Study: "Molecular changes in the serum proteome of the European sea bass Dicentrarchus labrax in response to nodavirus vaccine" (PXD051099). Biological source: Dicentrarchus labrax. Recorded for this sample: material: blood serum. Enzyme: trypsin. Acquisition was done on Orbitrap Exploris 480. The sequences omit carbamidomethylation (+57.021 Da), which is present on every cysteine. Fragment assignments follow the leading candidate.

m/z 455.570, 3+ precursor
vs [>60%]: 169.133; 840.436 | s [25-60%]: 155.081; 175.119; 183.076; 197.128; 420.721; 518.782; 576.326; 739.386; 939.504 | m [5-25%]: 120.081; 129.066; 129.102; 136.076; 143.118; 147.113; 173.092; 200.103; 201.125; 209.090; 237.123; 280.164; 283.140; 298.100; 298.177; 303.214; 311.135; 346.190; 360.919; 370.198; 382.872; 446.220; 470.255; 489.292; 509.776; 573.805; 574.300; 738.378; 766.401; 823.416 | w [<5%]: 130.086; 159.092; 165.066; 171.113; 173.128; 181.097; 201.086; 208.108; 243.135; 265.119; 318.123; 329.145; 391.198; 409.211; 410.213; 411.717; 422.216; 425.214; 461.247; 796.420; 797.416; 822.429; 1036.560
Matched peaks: 175.119 [y1 +R] | 303.214 [y2 +K] | 489.292 [y3 +W] | 576.326 [y4 +S] | 739.386 [y5 +Y] | 370.198 [y5++] | 840.436 [y6 +T] | 420.721 [y6++] | 939.504 [y7 +V] | 470.255 [y7++] | 1036.560 [y8 +P] | 518.782 [y8++] | 346.190 [y8+++] | 201.086 [b2 +EA] | 329.145 [b3 +Q] | 822.429 [y6-H2O] | 823.416 [y6-NH3] | 411.717 [y6-H2O++] | 461.247 [y7-H2O++] | 509.776 [y8-H2O++] | 573.805 [y9-H2O++] | 574.300 [y9-NH3++] | 183.076 [b2-H2O] | 311.135 [b3-H2O] | 173.092 [a2] | 169.133 [internal PV-CO] | 173.128 [internal VT-CO] | 197.128 [internal PV] | 200.103 [internal AQ] | 201.125 [internal VT] | 237.123 [internal TY-CO] | 265.119 [internal TY] | 280.164 [internal PVT-H2O] | 298.177 [internal PVT] | 136.076 [imm Y] | 159.092 [imm W]
Matches:
* EAQPVTYSWKR [0.99]
Modifications: none | Calculated monoisotopic mass: 1363.6884 Da | Bond coverage: 9 of 10 | Taxon: Dicentrarchus labrax | Measured neutral mass: 1363.688 Da | Stretches of unproven order: E1-A2